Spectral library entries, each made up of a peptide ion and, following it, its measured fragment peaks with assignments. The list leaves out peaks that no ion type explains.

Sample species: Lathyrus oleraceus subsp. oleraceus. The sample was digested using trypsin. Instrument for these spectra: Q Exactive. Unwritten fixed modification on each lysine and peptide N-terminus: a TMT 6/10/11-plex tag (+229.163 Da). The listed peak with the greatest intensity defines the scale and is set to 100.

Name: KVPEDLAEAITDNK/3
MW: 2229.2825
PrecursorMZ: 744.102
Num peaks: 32
173.09 1 internal-AE-CO
185.13 1 internal-LA
201.09 2 internal-AE
230.17 32 tag ion
324.12 1 internal-PED-H2O
342.13 4 internal-PED
376.28 8 y1
455.21 1 internal-PEDL
473.29 2 y2-NH3
490.32 18 y2
559.43 7 a1
587.43 17 b1
605.35 5 y3
658.50 12 a2
686.50 15 b2
689.37 1 y4-NH3
706.39 17 y4
819.48 5 y5
872.50 3 y6-H2O
884.60 4 a4
890.51 3 y6
912.59 9 b4
1019.56 2 y7
1027.62 100 b5
1090.60 1 y8
1112.71 3 a6
1140.70 25 b6
1183.74 5 a7
1203.68 1 y9
1211.74 27 b7
1312.79 4 a8
1340.78 26 b8
Confidence in the match: near certain

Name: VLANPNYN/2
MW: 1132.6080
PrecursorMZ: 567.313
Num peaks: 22
133.06 12 y1
136.08 61 imm Y
184.11 6 internal-NP-CO
212.10 29 internal-NP
230.17 37 tag ion
278.11 2 y2-H2O
279.10 5 y2-NH3
296.12 5 y2
301.24 24 a1
329.24 57 b1
375.17 4 internal-PNY
414.33 7 a2
442.32 70 b2
485.37 9 a3
490.19 3 y4-NH3
513.36 80 b3
599.41 19 a4
627.40 100 b4
724.46 8 b5
810.50 3 a6
821.47 3 b6-NH3
838.50 7 b6
Confidence in the match: near certain